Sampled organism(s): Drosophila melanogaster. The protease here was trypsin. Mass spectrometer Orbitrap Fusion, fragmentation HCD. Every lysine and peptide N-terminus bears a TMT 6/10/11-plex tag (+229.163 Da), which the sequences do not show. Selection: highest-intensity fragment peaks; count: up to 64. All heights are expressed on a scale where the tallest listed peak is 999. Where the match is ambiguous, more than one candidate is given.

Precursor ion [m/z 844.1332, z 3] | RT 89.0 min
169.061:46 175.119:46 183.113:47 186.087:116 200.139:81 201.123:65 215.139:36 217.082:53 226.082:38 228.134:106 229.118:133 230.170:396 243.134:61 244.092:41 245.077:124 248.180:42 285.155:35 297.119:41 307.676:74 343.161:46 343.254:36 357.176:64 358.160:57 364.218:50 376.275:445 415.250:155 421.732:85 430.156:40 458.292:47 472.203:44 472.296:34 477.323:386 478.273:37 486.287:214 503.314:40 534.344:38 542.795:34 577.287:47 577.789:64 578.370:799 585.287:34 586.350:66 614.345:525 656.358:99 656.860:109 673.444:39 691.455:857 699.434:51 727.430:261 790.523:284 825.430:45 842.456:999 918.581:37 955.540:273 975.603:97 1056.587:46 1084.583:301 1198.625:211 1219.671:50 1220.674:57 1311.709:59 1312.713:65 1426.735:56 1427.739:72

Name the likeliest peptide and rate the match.
#1 GQAQLDLENLDEGQVITTK 99%

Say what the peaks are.
186.087 internal GQ
200.139 internal NL-CO
201.123 internal LD-CO
215.139 internal IT
217.082 internal DE-CO
226.082 internal EN-H2O
228.134 internal NL
229.118 internal LD
230.170 tag ion
243.134 internal LE
244.092 internal EN
245.077 internal DE
285.155 internal GQV
343.161 internal NLD
357.176 internal QLD
358.160 internal DLE
376.275 y1
415.250 b2
430.156 internal DEGQ
458.292 a3
472.203 internal DLEN
477.323 y2
486.287 b3
578.370 y3
586.350 a4
614.345 b4
673.444 y4-H2O
691.455 y4
699.434 a5
727.430 b5
790.523 y5
825.430 b6-NH3
842.456 b6
918.581 y6
955.540 b7
975.603 y7
1056.587 a8
1084.583 b8
1198.625 b9
1219.671 y9
1220.674 y9 isotope
1311.709 b10
1312.713 b10 isotope
1426.735 b11
1427.739 b11 isotope

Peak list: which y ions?
y1, y2, y3, y4, y5, y6, y7 and y9.

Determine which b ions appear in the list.
b2, b3, b4, b5, b6, b7, b8, b9, b10 and b11.

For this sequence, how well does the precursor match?
Calculated m/z 844.1303 implies an error of +3.4 ppm.

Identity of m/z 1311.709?
That's b10 at m/z 1311.709, in other words the first 10 residues (GQAQLDLENL), charge 1+.